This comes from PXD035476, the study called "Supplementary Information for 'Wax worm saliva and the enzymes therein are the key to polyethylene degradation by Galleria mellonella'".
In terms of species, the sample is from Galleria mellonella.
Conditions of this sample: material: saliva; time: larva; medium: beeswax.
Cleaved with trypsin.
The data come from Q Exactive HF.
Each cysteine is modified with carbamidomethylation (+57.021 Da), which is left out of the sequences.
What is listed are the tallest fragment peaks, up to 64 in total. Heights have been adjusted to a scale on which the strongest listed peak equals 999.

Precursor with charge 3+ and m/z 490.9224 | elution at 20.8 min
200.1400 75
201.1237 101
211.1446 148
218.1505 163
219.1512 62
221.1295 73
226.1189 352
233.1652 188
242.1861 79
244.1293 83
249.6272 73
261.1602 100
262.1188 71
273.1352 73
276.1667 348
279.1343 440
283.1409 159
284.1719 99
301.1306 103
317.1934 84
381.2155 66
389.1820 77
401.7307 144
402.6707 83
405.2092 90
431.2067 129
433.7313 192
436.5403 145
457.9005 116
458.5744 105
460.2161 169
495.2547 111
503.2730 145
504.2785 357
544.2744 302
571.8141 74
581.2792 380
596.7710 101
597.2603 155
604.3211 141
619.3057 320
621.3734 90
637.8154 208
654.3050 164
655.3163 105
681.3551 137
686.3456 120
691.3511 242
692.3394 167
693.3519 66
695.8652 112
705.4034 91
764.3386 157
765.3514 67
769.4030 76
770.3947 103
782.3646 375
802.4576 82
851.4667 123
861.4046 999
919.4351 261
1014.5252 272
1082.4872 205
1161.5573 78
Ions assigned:
ion	m/z
y7	861.4046
y10^2	581.2792
y11^2	637.8154
y4	503.2730
y5	604.3211
y7^2	431.2067
y12^2	686.3456
y12^3	457.9005
y8^2	495.2547
y3	317.1934
y10	1161.5573
Likeliest peptide: VPIGDKPCTWAAR
Confidence in the match: 0.99
Competing matches: n/a
PTMs: only the fixed ones; Molecular formula: C65H103N19O18S; Monoisotopic mass: 1469.7449 Da; Precursor error: +0.3 ppm; Explained intensity: 24%; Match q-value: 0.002; Taxon: Galleria mellonella